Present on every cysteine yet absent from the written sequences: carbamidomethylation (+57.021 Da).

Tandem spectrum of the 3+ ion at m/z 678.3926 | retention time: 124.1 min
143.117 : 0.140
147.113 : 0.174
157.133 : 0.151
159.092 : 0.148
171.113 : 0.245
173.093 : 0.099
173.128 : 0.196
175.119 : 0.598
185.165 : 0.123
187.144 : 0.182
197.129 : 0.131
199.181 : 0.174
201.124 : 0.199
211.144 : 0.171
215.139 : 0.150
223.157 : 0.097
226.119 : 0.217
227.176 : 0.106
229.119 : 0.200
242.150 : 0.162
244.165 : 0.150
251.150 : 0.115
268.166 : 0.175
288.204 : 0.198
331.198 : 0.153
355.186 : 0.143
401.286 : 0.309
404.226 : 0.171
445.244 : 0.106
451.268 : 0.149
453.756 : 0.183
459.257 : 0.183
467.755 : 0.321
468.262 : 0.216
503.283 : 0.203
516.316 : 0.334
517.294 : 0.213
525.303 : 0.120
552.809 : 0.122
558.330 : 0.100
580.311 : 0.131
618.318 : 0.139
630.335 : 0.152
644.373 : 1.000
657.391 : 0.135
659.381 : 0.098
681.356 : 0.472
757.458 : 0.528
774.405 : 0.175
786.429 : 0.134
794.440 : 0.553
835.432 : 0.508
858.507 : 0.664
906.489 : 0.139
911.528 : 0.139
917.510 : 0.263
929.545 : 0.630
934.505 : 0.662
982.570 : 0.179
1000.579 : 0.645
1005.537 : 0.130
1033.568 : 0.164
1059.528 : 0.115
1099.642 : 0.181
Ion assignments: {"y1 +R": 175.119, "y2 +I": 288.204, "y3 +I": 401.286, "y4 +D": 516.316, "y5 +Q": 644.373, "y6 +L": 757.458, "y7 +T": 858.507, "y8 +A": 929.545, "y9 +A": 1000.579, "y10 +V": 1099.642, "b4": 525.303, "b6 +YF": 835.432, "b7 +V": 934.505, "b7(2+)": 467.755, "b8 +V": 1033.568, "b8(2+)": 517.294, "b9(2+) +A": 552.809, "y8-H2O": 911.528, "y9-H2O": 982.570, "b11-NH3(2+)": 630.335, "int VA-CO": 143.117, "int VA": 171.113, "int AT": 173.093, "int TL-CO": 187.144, "int TL-H2O": 197.129, "int II-CO": 199.181, "int DI-CO": 201.124, "int TL": 215.139, "int II": 227.176, "int DI": 229.119, "int LQ": 242.150}
Putative IDs: {"[Delta:H(2)C(2)]-LKQEYFVVAATLQDIIR": "75%"}

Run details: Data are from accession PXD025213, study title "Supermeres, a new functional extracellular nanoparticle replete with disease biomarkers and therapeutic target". Taxon: Homo sapiens. The peptides result from digestion with trypsin. The spectra come from Q Exactive Plus, and fragmentation was by HCD.